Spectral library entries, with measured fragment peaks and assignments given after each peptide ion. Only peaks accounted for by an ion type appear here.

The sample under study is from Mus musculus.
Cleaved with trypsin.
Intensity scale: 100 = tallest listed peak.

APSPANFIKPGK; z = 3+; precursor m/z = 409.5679
x=120.08 y=75 immonium F
x=129.10 y=87 y_1-H2O
x=130.09 y=23 y_1-NH3
x=141.10 y=78 a_2
x=147.11 y=46 y_1
x=155.08 y=10 int. PG
x=157.10 y=67 int. PS-CO
x=167.08 y=8 int. PS-H2O
x=169.10 y=65 b_2
x=185.09 y=57 int. PS
x=186.09 y=7 int. AN
x=186.12 y=8 y_2-H2O
x=204.13 y=15 y_2
x=226.15 y=10 int. KP
x=238.12 y=15 b_3-H2O
x=242.19 y=9 int. IK
x=256.13 y=18 b_3
x=262.12 y=11 int. NF
x=283.14 y=23 int. PAN
x=283.18 y=12 y_3-H2O
x=301.19 y=100 y_3
x=324.53 y=18 y_9^3+
x=325.19 y=5 a_4
x=333.15 y=13 int. ANF
x=353.18 y=7 b_4
x=370.17 y=8 int. SPAN
x=375.20 y=13 int. NFI
x=385.89 y=36 y_11^3+
x=411.27 y=11 y_4-H2O
x=429.28 y=40 y_4
x=430.21 y=16 int. PANF
x=437.76 y=8 y_8^2+
x=446.24 y=6 int. ANFI
x=467.22 y=9 int. PSPAN
x=477.77 y=15 y_9-NH3^2+
x=486.29 y=95 y_9^2+
x=529.80 y=36 y_10^2+
x=542.37 y=26 y_5
x=614.30 y=5 int. PSPANF
x=689.44 y=20 y_6
x=786.46 y=5 y_7-NH3
x=803.48 y=35 y_7
x=874.52 y=25 y_8
x=971.57 y=5 y_9
Assignment confidence: 0.99

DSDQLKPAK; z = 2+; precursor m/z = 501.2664
x=101.07 y=14 immonium Q
x=129.10 y=51 y_1-H2O
x=130.09 y=21 y_1-NH3
x=141.10 y=4 int. PA-CO
x=147.11 y=39 y_1
x=169.10 y=8 int. PA
x=175.07 y=47 a_2
x=185.06 y=18 b_2-H2O
x=200.14 y=3 y_2-H2O
x=203.07 y=30 b_2
x=216.10 y=5 int. DQ-CO
x=218.15 y=17 y_2
x=242.19 y=8 int. LK
x=244.09 y=23 int. DQ
x=297.19 y=10 y_3-H2O
x=298.17 y=3 y_3-NH3
x=300.08 y=21 b_3-H2O
x=313.11 y=5 int. SDQ-H2O
x=315.20 y=100 y_3
x=318.09 y=12 b_3
x=331.12 y=6 int. SDQ
x=334.21 y=11 y_6-NH3^2+
x=342.72 y=4 y_6^2+
x=357.18 y=6 int. DQL
x=391.73 y=2 y_7-NH3^2+
x=400.24 y=18 y_7^2+
x=418.16 y=3 a_4
x=425.29 y=7 y_4-H2O
x=428.14 y=7 b_4-H2O
x=434.75 y=2 y_8-H2O^2+
x=443.30 y=26 y_4
x=443.75 y=15 y_8^2+
x=446.15 y=17 b_4
x=492.26 y=8 parent-H2O^2+
x=492.75 y=10 parent-NH3^2+
x=531.24 y=4 a_5
x=542.21 y=2 b_5-NH3
x=556.38 y=24 y_5
x=559.24 y=12 b_5
x=667.42 y=14 y_6-NH3
x=684.44 y=12 y_6
x=782.44 y=3 y_7-NH3
x=784.39 y=3 b_7
x=799.47 y=23 y_7
x=855.42 y=4 b_8
Assignment confidence: 0.99

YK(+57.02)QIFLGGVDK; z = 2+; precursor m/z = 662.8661
x=101.07 y=15 immonium Q
x=120.08 y=60 immonium F
x=129.10 y=67 y_1-H2O
x=130.09 y=27 y_1-NH3
x=136.08 y=61 immonium Y
x=147.11 y=49 y_1
x=214.12 y=11 int. GGV
x=214.16 y=6 int. QI-CO
x=228.13 y=48 int. LGG
x=233.16 y=18 int. IF-CO
x=242.15 y=9 int. QI
x=244.13 y=8 y_2-H2O
x=261.16 y=23 int. IF
x=262.14 y=56 y_2
x=329.14 y=8 int. GGVD
x=332.16 y=99 b_2-NH3
x=349.19 y=25 b_2
x=361.21 y=10 y_3
x=375.20 y=70 int. FLGG
x=389.22 y=11 int. QIF
x=459.23 y=7 b_3-H2O
x=460.22 y=13 b_3-NH3
x=475.25 y=66 y_5
x=477.25 y=56 b_3
x=573.30 y=8 b_4-NH3
x=581.33 y=50 y_10^2+
x=588.34 y=42 y_6
x=590.33 y=12 b_4
x=735.40 y=79 y_7
x=737.40 y=10 b_5
x=848.49 y=73 y_8
x=850.48 y=8 b_6
x=958.53 y=17 y_9-H2O
x=959.52 y=59 y_9-NH3
x=964.53 y=9 b_8
x=976.55 y=100 y_9
x=1063.60 y=6 b_9
Assignment confidence: 0.85